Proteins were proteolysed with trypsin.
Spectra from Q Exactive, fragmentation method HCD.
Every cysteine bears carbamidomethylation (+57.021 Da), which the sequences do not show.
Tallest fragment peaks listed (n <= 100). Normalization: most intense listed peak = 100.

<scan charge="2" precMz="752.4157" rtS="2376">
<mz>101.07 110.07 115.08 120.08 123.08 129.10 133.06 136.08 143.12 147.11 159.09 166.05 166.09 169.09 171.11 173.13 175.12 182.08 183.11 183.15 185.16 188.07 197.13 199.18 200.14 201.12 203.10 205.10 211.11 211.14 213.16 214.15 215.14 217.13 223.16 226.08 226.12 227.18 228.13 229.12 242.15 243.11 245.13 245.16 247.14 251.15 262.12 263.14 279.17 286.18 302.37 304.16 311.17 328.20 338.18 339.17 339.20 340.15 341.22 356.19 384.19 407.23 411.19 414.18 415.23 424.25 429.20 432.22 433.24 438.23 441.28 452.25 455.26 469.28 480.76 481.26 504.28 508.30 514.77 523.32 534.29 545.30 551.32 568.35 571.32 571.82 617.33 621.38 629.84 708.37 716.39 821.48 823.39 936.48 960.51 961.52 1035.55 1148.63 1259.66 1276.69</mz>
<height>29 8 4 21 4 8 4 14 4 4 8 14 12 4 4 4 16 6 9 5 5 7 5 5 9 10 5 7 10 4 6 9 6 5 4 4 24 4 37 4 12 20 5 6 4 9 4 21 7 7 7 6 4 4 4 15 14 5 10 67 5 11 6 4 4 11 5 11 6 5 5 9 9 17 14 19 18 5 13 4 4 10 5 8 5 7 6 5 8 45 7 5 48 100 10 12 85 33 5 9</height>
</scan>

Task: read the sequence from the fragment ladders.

The 2+ precursor ion, m/z 752.4157, has neutral mass 1502.817 Da.

y ladder (C-terminus first), start = water + proton (19.018):
y1 175.12: +156.10 = R
y2 304.16: +129.04 = E
y3 432.22: +128.06 = Q
y4 545.30: +113.08 = L/I
y5 708.37: +163.07 = Y
y6 823.39: +115.02 = D
y7 936.48: +113.09 = L/I
y8 1035.55: +99.07 = V
y9 1148.63: +113.08 = L/I
y10 1276.69: +128.06 = Q
Gap from the last y ion to MH+: 227.13 = tentatively A + R, or L/I + N, or Q + V, order unknown

b-ion ladder, read starting at the N-terminus, from a single proton (1.007):
b2 228.13: +227.12 = tentatively A + R, or L/I + N, or Q + V, order unknown
b3 356.19: +128.06 = Q
b4 469.28: +113.09 = L/I
b5 568.35: +99.07 = V

Partial sequence: [227.12]QLVLDYLQER. L is written for L/I.

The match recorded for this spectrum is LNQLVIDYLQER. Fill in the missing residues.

227.12: LN, 227.127 by calculation
The peptide's calculated mass is 1502.809 Da.

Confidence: 0.99
Peaks accounted for:
- imm Q, 101.07
- imm Y, 136.08
- y1, 175.12
- internal LV-CO, 185.16
- a2, 200.14
- internal ID-CO, 201.12
- b2-NH3, 211.11
- internal LV, 213.16
- internal QL-CO, 214.15
- b2, 228.13
- internal ID, 229.12
- internal QL, 242.15
- internal NQ, 243.11
- y2, 304.16
- a3, 328.20
- b3-H2O, 338.18
- b3-NH3, 339.17
- internal QLV, 341.22
- b3, 356.19
- y3, 432.22
- a4, 441.28
- b4-NH3, 452.25
- internal NQLV, 455.26
- b4, 469.28
- y4, 545.30
- b5-NH3, 551.32
- b5, 568.35
- y10-H2O++, 629.84
- y5, 708.37
- y6, 823.39
- y7, 936.48
- y8, 1035.55
- y9, 1148.63
- y10-NH3, 1259.66
- y10, 1276.69